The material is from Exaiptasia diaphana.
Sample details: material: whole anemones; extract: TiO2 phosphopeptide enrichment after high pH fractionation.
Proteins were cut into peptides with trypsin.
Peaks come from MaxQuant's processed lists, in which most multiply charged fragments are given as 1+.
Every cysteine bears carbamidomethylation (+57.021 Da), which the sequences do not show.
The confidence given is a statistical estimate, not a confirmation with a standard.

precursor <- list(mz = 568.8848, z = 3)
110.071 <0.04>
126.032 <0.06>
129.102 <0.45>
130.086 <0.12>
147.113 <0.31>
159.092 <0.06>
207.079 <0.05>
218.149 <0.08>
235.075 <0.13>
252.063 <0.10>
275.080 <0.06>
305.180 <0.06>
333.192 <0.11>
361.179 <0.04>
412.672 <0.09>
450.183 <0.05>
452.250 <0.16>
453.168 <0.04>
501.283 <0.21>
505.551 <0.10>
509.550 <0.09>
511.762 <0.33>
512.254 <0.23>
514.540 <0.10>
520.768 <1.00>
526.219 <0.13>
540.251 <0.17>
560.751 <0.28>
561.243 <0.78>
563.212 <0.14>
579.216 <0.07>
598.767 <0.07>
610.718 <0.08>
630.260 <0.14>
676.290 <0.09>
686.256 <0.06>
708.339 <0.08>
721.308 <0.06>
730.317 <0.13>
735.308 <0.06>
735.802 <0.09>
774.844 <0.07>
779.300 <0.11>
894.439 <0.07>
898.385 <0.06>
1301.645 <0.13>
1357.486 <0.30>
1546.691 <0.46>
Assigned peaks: y1 147.11 | y2 218.15 | y3 305.18 | y4 452.25 | y10²⁺ 610.72 | y11 1357.49 | y11³⁺ 453.17 | y13²⁺ 779.30 | b2 235.08 | b7²⁺ 412.67 | y1-H2O 129.10 | y1-NH3 130.09 | y11-H3PO4²⁺ 630.26 | y13-H3PO4²⁺ 730.32 | a2 207.08 | prec-NH3³⁺ 563.21 | Imm-H 110.07
Putative IDs:
1) M(+15.99)SLHSHDS(+79.97)M(+15.99)DFSAK (0.85)
2) M(+15.99)SLHS(+79.97)HDSM(+15.99)DFSAK (0.15)
Too few site-determining ions to place the modification firmly.
PTMs: oxidation on M1, phosphorylation on S8 and oxidation on M9
Molecular formula: C66H102N19O28PS2
Monoisotopic mass: 1703.6321 Da
Backbone bonds with an ion: 9 of 13
Observed mass: 1703.633 Da
Residues whose order the peaks leave open: S5-D7, S8-D10